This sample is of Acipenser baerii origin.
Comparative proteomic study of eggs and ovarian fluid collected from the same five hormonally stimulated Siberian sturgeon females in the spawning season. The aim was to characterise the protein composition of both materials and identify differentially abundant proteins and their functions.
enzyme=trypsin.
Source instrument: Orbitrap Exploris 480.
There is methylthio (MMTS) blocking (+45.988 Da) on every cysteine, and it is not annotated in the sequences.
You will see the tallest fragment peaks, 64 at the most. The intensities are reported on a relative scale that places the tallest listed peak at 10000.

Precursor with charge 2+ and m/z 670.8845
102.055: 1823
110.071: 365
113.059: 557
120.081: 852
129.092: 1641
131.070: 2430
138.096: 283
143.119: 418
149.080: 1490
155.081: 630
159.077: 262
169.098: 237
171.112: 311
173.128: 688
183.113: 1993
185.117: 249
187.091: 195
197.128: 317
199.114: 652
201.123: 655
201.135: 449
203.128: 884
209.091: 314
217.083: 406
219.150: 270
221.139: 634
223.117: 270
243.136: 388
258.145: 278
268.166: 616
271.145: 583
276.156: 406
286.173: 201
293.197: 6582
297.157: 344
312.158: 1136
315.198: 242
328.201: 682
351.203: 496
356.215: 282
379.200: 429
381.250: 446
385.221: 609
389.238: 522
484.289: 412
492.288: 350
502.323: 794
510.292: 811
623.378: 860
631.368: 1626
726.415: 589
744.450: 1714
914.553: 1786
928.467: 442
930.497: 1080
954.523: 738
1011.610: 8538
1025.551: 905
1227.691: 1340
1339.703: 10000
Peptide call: ISEPGLIEILEK (99%)
Explained intensity: 40%
Bond coverage: 9 of 11
Precursor neutral mass: 1339.754 Da
Interpreted peaks:
| m/z | ion |
|---|---|
| 1011.610 | y9 |
| 183.113 | b2-H2O |
| 102.055 | immonium E |
| 914.553 | y8 |
| 744.450 | y6 |
| 631.368 | y5 |
| 1227.691 | y11 |
| 312.158 | b3-H2O |
| 623.378 | int PGLIEI |
| 510.292 | int PGLIE |
| 502.323 | y4 |
| 173.128 | a2 |
| 201.123 | b2 |
| 268.166 | int PGL |
| 389.238 | y3 |
| 381.250 | int PGLI |
| 276.156 | y2 |
| 258.145 | y2-H2O |